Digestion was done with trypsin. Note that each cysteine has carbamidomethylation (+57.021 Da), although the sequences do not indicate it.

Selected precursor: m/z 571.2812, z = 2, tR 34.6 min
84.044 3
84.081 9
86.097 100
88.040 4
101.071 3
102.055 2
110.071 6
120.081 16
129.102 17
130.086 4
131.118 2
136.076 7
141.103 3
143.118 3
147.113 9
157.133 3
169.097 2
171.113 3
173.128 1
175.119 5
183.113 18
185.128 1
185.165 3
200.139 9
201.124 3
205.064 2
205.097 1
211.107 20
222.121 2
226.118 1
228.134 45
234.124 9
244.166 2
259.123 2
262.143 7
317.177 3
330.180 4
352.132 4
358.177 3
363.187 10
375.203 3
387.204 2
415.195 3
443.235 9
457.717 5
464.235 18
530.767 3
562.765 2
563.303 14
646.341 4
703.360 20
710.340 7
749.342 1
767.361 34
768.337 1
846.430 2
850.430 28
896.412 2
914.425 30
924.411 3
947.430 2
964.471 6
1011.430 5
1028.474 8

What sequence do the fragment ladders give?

Precursor m/z 571.2812 at 2+ works out to 1140.548 Da neutral mass.

The y series is read from the C-terminus and starts from water plus a proton (19.018):
y1 147.113: +128.095 = K
y2 262.143: +115.030 = D
y3 363.187: +101.044 = T
y4 464.235: +101.048 = T
y5 563.303: +99.068 = V
y6 710.340: +147.037 = M(+15.99)
y7 767.361: +57.021 = G
y8 914.425: +147.064 = F
y9 1028.474: +114.049 = N
The whole peptide (MH+) lies 113.08 above the last y ion, matching L/I

The b-ion series, read from the N-terminus, with a start of 1.007 (one proton):
b2 228.134: +227.127 = a gap that could be A + R, or L/I + N, or Q + V
b3 375.203: +147.069 = F

Result: LNFGM[Oxidation]VTTDK, 1140.549 Da (calculated). Telling L from I takes more than these masses.

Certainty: 99%
Fragment matches:
- y1, 147.113
- y2, 262.143
- y3, 363.187
- y4, 464.235
- y5, 563.303
- y6, 710.340
- y7, 767.361
- y8, 914.425
- y8²⁺, 457.717
- y9, 1028.474
- b2, 228.134
- b3, 375.203
- y1-H2O, 129.102
- y1-NH3, 130.086
- y6-CH4SO, 646.341
- y7-CH4SO, 703.360
- y7-H2O, 749.342
- y8-CH4SO, 850.430
- y8-H2O, 896.412
- y9-CH4SO, 964.471
- b2-NH3, 211.107
- b3-NH3, 358.177
- b4-NH3, 415.195
- a2, 200.139
- parent-NH3²⁺, 562.765
- int(VT-CO), 173.128
- int(VT-H2O), 183.113
- int(VT), 201.124
- int(GM[Oxidation]), 205.064
- int(FG), 205.097
- int(FGM[Oxidation]), 352.132
- immonium K-NH3, 84.081
- immonium L/I, 86.097
- immonium D, 88.040
- immonium F, 120.081